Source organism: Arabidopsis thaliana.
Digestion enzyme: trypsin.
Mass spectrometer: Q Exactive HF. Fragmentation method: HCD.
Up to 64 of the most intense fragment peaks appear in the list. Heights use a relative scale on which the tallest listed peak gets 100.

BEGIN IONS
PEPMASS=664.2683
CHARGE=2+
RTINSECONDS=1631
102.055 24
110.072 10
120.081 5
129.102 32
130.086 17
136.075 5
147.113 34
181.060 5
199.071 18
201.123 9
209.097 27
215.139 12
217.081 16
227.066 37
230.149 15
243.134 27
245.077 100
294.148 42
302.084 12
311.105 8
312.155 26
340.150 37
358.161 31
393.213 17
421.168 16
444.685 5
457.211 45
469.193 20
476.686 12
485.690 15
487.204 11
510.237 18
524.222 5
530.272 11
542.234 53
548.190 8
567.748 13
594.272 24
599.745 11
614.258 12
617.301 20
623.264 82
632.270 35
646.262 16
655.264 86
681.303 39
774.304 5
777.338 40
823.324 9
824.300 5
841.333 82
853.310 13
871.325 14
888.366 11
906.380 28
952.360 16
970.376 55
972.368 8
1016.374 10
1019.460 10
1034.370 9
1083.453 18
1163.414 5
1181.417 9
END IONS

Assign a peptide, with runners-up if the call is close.
EDLEC(+57.02)SHYM(+15.99)K, 99%

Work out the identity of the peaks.
- 147.113: y1
- 294.148: y2
- 457.211: y3
- 594.272: y4
- 681.303: y5
- 841.333: y6
- 421.168: y6++
- 970.376: y7
- 485.690: y7++
- 1083.453: y8
- 542.234: y8++
- 599.745: y9++
- 245.077: b2
- 358.161: b3
- 487.204: b4
- 871.325: b7
- 1181.417: b9
- 129.102: y1-H2O
- 130.086: y1-NH3
- 230.149: y2-CH4SO
- 393.213: y3-CH4SO
- 530.272: y4-CH4SO
- 617.301: y5-CH4SO
- 777.338: y6-CH4SO
- 823.324: y6-H2O
- 824.300: y6-NH3
- 906.380: y7-CH4SO
- 952.360: y7-H2O
- 476.686: y7-H2O++
- 1019.460: y8-CH4SO
- 510.237: y8-CH4SO++
- 567.748: y9-CH4SO++
- 227.066: b2-H2O
- 340.150: b3-H2O
- 469.193: b4-H2O
- 853.310: b7-H2O
- 1016.374: b8-H2O
- 1163.414: b9-H2O
- 102.055: a1
- 217.081: a2
- 632.270: precursor-CH4SO++
- 655.264: precursor-H2O++
- 215.139: internal LE-CO
- 243.134: internal LE
- 311.105: internal YM(+15.99)
- 548.190: internal C(+57.02)SHY
- 110.072: immonium H
- 136.075: immonium Y

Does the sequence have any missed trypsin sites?
None.

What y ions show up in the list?
y1, y2, y3, y4, y5, y6, y7, y8 and y9.